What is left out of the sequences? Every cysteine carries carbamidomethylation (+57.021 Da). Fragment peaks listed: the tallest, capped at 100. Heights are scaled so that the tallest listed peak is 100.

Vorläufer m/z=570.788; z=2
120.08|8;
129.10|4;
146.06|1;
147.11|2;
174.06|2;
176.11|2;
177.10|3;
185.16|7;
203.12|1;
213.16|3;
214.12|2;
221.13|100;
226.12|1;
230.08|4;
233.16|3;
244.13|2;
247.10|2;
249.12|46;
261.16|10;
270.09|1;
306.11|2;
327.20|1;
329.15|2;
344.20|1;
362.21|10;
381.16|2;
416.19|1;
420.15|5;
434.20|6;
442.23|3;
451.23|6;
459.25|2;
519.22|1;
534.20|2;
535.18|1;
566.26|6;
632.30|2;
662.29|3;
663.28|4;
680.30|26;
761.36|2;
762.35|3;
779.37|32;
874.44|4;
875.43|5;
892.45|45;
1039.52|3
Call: TFLVNDW[+3.9949]NK
Chance of being right: 90%
Mods: oxidation to kynurenine on W7
Theoretical neutral mass: 1139.5611 Da
Share of listed intensity explained: 93%
Cleavages seen: 8 of 8
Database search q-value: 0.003
Protein: Secretion system C-terminal sorting domain-containing protein (Fjoh_2150, A5FHZ4)
Position in protein: 232-240
Order not shown by the fragments: none
Assigned peaks: {"120.08": "imm. F", "129.10": "y1-H2O", "147.11": "y1", "185.16": "internal LV-CO", "213.16": "internal LV", "214.12": "internal VN", "221.13": "a2", "230.08": "internal ND", "244.13": "y2-NH3", "249.12": "b2", "261.16": "y2", "306.11": "internal DW[+3.9949]", "327.20": "internal LVN", "329.15": "internal VND", "344.20": "b3-H2O", "362.21": "b3", "420.15": "internal NDW[+3.9949]", "434.20": "y3-NH3", "442.23": "internal LVND", "451.23": "y3", "519.22": "internal VNDW[+3.9949]", "534.20": "internal NDW[+3.9949]N", "566.26": "y4", "662.29": "y5-H2O", "663.28": "y5-NH3", "680.30": "y5", "761.36": "y6-H2O", "762.35": "y6-NH3", "779.37": "y6", "874.44": "y7-H2O", "875.43": "y7-NH3", "892.45": "y7", "1039.52": "y8"}

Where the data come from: The material is from Flavobacterium johnsoniae UW101. Sample details: strain: UW101; extract: SDS-PAGE gel bands, trypsin digest. Peptides were produced with trypsin as the protease. The instrument used was Orbitrap Fusion Lumos.